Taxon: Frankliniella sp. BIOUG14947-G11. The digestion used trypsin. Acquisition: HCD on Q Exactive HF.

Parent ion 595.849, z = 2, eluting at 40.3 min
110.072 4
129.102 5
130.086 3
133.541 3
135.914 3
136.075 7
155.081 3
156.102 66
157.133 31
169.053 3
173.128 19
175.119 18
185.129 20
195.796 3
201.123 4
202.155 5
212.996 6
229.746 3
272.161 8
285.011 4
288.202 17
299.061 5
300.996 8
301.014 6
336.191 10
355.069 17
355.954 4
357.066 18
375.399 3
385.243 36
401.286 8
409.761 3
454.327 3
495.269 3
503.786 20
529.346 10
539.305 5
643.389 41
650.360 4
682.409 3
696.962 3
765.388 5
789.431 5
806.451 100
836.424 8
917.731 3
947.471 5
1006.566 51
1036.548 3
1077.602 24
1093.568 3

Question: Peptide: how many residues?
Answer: The peptide is 9 residues long.

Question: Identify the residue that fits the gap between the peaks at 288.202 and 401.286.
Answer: The two peaks differ by 113.084; this matches leucine or isoleucine (L/I), residue mass 113.084.

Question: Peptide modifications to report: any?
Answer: Yes, list lactylation on K3.

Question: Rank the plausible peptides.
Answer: LAK[+72.0211]YNQILR 0.90

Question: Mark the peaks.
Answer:
  136.075 immonium Y
  157.133 a2
  175.119 y1
  185.129 b2
  272.161 AK[+72.0211] internal
  288.202 y2
  385.243 b3
  401.286 y3
  495.269 y7-NH3++
  503.786 y7++
  529.346 y4
  539.305 y8++
  643.389 y5
  789.431 y6-NH3
  806.451 y6
  1006.566 y7
  1077.602 y8

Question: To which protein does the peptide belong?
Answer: Enolase (LOC113211604, A0A482JR79, Frankliniella occidentalis), residues 405 to 413; it is shared, with other genes numbering 1.

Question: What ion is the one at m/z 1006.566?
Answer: You are looking at y7 at m/z 1006.566, which corresponds to the last 7 residues (KYNQILR), charge 1+.